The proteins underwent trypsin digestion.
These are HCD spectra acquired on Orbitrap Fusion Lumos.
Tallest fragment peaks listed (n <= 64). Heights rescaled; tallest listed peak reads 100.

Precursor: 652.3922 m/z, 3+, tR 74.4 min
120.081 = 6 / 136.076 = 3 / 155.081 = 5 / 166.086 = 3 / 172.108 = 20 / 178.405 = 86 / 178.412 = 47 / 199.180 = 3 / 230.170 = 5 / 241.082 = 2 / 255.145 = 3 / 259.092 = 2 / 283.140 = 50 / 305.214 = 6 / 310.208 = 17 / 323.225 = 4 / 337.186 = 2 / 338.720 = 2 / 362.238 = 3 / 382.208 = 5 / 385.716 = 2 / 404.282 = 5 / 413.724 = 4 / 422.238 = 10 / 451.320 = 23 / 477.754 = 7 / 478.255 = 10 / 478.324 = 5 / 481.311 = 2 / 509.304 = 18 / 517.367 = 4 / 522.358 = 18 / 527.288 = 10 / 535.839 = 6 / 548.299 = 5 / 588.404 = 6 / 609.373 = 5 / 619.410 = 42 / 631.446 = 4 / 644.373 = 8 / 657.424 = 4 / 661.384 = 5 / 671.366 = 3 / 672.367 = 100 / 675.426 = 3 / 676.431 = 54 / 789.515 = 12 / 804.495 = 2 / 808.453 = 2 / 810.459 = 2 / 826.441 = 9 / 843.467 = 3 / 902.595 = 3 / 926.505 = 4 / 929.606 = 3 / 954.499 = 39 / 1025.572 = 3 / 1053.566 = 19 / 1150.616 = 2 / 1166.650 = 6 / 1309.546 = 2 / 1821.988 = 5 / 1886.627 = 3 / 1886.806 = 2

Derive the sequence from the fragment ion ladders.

Given a precursor m/z of 652.3922 and a charge of 3+, the neutral mass equals 1954.155 Da.

y ladder from the C-terminus, baseline water + proton = 19.018:
y1 451.320: +432.302 = K(+304.21)
y2 522.358: +71.038 = A
y3 619.410: +97.052 = P
y4 676.431: +57.021 = G
y5 789.515: +113.084 = L/I
y6 902.595: +113.080 = L/I
Gap between the last y ion and the whole peptide (MH+): 1052.57 = a gap, not read here

Stepping through the b ions from the N-terminus, beginning from a proton (1.007):
b1 362.238: +361.231 = G with the terminal +304.21
b2 509.304: +147.066 = F
b3 672.367: +163.063 = Y
b5 826.441: +154.074 = a gap (could be G + P, in either order)
b6 954.499: +128.058 = Q
b7 1053.566: +99.067 = V
b8 1166.650: +113.084 = L/I

What the steps support is [TMTpro]-GFY{154.074}QVLLGPAK[TMTpro]; they leave the rest open. I and L are not distinguished.

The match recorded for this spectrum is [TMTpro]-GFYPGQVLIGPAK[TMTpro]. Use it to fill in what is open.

154.074 = PG (calculated 154.074)
Whole peptide: calculated 1954.154 Da, measured 1954.155.

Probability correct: 0.99
Marked peaks: 672.367 = b3; 676.431 = y4; 283.140 = PGQ internal; 619.410 = y3; 954.499 = b6; 451.320 = y1; 1053.566 = b7; 522.358 = y2; 509.304 = b2; 310.208 = y3^2+; 789.515 = y5; 826.441 = b5; 644.373 = a3; 1166.650 = b8; 120.081 = imm F; 305.214 = whole tag; 382.208 = PGQV internal; 155.081 = PG internal; 926.505 = a6; 136.076 = imm Y; 1025.572 = a7; 902.595 = y6; 362.238 = b1; 338.720 = y4^2+; 481.311 = a2